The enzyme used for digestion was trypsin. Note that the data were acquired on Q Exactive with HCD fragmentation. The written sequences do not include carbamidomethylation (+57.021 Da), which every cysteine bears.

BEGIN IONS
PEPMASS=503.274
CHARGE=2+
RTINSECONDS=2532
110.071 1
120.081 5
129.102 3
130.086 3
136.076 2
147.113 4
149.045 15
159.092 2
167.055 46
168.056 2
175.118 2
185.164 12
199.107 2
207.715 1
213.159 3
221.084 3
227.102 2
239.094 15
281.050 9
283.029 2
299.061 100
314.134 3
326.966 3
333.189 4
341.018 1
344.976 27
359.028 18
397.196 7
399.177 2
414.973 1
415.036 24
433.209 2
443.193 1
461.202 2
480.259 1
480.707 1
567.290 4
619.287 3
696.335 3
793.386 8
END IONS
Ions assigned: [(120.081, "imm F"), (129.102, "y1-H2O"), (130.086, "y1-NH3"), (147.113, "y1"), (159.092, "imm W"), (185.164, "a2"), (213.159, "b2"), (333.189, "y2"), (397.196, "y6(2+)"), (480.259, "y3"), (567.290, "y4"), (696.335, "y5"), (793.386, "y6")]
Likeliest peptide: VLPESFWK, 99%
Elemental formula: C50H72N10O12
Theoretical neutral mass: 1004.5331 Da
Bonds covered: 6 of 7
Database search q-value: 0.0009
Neutral mass: 1004.533 Da
Order taken from the database: V1-L2